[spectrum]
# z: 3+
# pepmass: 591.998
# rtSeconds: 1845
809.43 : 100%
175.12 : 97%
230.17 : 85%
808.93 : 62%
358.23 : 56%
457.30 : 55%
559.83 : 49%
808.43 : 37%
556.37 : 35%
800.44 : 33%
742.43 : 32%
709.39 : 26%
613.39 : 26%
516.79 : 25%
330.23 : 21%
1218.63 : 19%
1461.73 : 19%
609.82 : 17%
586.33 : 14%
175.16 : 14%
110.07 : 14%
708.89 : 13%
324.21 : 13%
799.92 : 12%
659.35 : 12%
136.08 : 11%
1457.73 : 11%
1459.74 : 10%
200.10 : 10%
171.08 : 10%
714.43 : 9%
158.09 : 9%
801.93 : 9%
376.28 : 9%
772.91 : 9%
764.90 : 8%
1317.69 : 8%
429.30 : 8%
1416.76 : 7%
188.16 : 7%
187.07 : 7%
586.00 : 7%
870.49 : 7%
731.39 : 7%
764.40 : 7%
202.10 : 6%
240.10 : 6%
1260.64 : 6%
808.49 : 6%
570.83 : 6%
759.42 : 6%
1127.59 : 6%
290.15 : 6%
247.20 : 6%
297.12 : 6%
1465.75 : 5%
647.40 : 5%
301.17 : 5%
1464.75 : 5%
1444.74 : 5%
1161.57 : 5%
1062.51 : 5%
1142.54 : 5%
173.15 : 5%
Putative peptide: (+229.16)-QVVGEQQEK(+229.16)DR (prob. 0.99)
Calculated monoisotopic mass: 1772.9787 Da
Protein: Alpha-hemoglobin-stabilizing protein (AHSP, F6RTV5)
Neutral mass: 1772.972 Da
Order not fixed by the main ion series: Q7-E8
Matched peaks: {"y(1)-17": 158.09, "y(1)": 175.12, "internal GE": 187.07, "whole tag": 230.17, "y(2)": 290.15, "y(3)^2": 324.21, "a(1)": 330.23, "b(1)": 358.23, "a(2)": 429.30, "b(2)": 457.30, "y(6)^2": 516.79, "b(3)": 556.37, "parent-18^3": 586.00, "parent-17^3": 586.33, "y(8)^2": 609.82, "b(4)": 613.39, "y(3)": 647.40, "y(9)^2": 659.35, "y(10)^2": 708.89, "a(5)": 714.43, "b(5)": 742.43, "y(4)-17": 759.42, "b(10)^2": 800.44, "b(6)": 870.49, "b(8)": 1127.59, "y(8)": 1218.63, "y(9)": 1317.69, "y(10)": 1416.76}

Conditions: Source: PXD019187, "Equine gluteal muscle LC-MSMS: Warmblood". Derived from Equus caballus. Experimental condition: strain: Warmblood; material: gluteus medius muscle; mixed groups: myofibrillar myopathy and control horses in one TMT10 set; extract: RIPA buffer protein extract, tryptic peptides. The proteins had been digested by trypsin. Recorded on Q Exactive HF.